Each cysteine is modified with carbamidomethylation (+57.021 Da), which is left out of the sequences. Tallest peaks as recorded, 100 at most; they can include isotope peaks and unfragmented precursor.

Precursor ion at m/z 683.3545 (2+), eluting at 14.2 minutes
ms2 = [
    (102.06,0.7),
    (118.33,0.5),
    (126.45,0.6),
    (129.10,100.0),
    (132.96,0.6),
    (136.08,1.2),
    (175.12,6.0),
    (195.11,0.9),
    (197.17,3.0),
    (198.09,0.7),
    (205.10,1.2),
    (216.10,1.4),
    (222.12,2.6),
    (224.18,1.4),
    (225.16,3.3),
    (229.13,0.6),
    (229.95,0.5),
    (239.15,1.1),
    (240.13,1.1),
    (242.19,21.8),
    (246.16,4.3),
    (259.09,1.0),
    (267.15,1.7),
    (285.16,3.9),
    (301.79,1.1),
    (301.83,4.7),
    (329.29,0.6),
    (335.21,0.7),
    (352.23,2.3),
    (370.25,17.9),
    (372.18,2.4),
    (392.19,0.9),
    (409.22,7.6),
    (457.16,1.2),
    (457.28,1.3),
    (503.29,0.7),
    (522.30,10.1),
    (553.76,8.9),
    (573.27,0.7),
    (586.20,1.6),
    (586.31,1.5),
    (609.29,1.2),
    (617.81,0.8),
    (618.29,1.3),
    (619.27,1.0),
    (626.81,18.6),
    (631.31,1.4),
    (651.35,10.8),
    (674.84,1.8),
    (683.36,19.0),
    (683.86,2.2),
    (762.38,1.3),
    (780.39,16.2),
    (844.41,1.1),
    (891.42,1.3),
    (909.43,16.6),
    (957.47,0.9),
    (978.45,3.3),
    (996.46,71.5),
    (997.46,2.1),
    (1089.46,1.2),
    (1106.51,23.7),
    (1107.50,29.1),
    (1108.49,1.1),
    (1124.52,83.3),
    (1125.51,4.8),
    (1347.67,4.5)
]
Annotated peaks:
* 175.12 = y1 +R
* 246.16 = y2 +A
* 409.22 = y3 +Y
* 522.30 = y4 +L
* 651.35 = y5 +E
* 780.39 = y6 +E
* 909.43 = y7 +E
* 996.46 = y8 +S
* 1124.52 = y9 +Q
* 626.81 = y10++ +K
* 242.19 = b2 +LK
* 370.25 = b3 +Q
* 457.28 = b4 +S
* 844.41 = b7 +EEE
* 229.13 = y2-NH3
* 392.19 = y3-NH3
* 762.38 = y6-H2O
* 891.42 = y7-H2O
* 978.45 = y8-H2O
* 1106.51 = y9-H2O
* 1107.50 = y9-NH3
* 553.76 = y9-H2O++
* 617.81 = y10-H2O++
* 224.18 = b2-H2O
* 225.16 = b2-NH3
* 352.23 = b3-H2O
* 674.84 = p-NH3++
* 683.36 = p++
* 198.09 = internal-QS-H2O
* 216.10 = internal-QS
* 259.09 = internal-EE
* 102.06 = imm E
* 136.08 = imm Y
* 683.86 = p++ M+1
Peptide: LKQSEEELYAR
Probability correct: 0.99
Modified residues: none | Formula: C59H96N16O21 | Error: +0.6 ppm | Backbone bonds with an ion: 10 of 10 | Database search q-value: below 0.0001 | Neutral mass: 1364.694 Da

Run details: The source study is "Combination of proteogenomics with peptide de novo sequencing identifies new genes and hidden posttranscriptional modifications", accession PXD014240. The biological source of the sample is Sordaria macrospora. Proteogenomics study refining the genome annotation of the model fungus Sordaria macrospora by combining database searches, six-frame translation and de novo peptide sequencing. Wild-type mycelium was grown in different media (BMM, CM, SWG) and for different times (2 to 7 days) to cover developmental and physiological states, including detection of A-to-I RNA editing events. Protease for the digest: trypsin.